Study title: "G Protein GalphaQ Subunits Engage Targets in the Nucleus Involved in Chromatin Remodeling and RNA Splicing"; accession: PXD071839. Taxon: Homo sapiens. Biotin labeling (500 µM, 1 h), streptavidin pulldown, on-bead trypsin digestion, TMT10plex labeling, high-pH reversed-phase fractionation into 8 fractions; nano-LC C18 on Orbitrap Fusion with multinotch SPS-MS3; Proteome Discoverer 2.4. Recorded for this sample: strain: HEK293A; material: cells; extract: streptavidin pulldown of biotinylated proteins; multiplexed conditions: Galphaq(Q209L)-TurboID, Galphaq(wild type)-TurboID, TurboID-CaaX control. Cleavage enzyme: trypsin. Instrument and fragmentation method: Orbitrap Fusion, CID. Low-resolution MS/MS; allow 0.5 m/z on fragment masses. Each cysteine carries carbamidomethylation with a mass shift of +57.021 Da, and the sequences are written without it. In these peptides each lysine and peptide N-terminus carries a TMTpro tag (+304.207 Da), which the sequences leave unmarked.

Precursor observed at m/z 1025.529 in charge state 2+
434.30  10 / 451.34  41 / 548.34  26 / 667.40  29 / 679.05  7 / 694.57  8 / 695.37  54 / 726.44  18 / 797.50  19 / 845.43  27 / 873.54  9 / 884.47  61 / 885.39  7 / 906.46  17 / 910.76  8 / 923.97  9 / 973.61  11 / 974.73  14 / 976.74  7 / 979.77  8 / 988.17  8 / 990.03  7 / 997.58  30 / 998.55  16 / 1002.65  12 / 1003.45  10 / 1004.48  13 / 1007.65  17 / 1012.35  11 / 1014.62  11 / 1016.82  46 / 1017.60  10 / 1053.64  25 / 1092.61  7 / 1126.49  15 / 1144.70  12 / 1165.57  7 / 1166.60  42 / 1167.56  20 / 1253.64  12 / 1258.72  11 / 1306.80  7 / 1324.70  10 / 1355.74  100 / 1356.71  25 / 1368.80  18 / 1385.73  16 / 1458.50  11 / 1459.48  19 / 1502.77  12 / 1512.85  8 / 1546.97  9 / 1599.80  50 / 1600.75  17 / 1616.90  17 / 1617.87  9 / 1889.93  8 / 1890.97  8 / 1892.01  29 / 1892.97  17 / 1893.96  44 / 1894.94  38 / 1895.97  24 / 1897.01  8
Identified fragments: y9 = 1355.74, y5 = 884.47, b3 = 695.37, b11 = 1599.80, p-H2O++ = 1016.82, b7 = 1166.60, y1 = 451.34, y6 = 997.58, a3 = 667.40, b2 = 548.34, b6 = 1053.64, y9 isotope = 1356.71, b7 isotope = 1167.56, y4 = 797.50, y3 = 726.44, b5 = 906.46, b11 isotope = 1600.75, y11 = 1616.90, y6 isotope = 998.55, b8 = 1253.64, y10 = 1502.77, y7 = 1144.70, y8 = 1258.72, b9 = 1324.70, b1 = 434.30, y11 isotope = 1617.87, y5 isotope = 885.39, b9-H2O = 1306.80
Candidate sequences:
* ENFPNFLSACDK | 99%
Modifications: only the fixed ones | Elemental formula: C79[13C]14H142N18[15N]4O27S | Intensity explained: 60% | Bond coverage: 10 of 11 | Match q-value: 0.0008 | Neutral mass: 2049.043 Da | Stretches of unproven order: C10-D11